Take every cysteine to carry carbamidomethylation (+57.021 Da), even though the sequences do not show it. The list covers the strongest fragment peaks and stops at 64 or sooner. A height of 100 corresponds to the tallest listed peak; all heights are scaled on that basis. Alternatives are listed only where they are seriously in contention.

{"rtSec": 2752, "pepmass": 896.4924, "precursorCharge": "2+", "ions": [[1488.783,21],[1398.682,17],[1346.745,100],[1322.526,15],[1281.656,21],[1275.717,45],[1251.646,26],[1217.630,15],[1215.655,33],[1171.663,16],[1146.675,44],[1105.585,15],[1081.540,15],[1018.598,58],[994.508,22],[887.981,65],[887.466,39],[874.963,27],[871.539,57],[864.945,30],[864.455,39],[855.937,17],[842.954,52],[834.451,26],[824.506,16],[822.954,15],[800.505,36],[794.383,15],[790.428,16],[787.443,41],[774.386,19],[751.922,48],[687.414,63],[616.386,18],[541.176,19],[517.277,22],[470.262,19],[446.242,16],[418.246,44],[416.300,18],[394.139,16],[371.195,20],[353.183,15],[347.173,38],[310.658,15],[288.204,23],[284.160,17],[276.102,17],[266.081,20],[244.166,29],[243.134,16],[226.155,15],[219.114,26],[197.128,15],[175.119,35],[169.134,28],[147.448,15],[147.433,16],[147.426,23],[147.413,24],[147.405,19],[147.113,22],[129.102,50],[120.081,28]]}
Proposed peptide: FAAGVAEQFAIAEAKLR
Estimated confidence: confident, 99%
Theoretical neutral mass: 1790.9679 Da
Measured neutral mass: 1790.970 Da
Order not fixed by the main ion series: E13-A14
Ions assigned:
Imm-F	120.081
y1	175.119
b2	219.114
y2	288.204
b4	347.173
y3	416.300
a5	418.246
b5	446.242
b6	517.277
y5	616.386
y6	687.414
y14++	751.922
b8	774.386
y15++	787.443
y7	800.505
y16++	822.954
y8	871.539
parent-NH3++	887.981
y9	1018.598
b11	1105.585
y10	1146.675
y11	1275.717
y12	1346.745

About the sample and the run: The sample: run type: standard. Fragmentation technique: HCD. Material: synthetic peptides.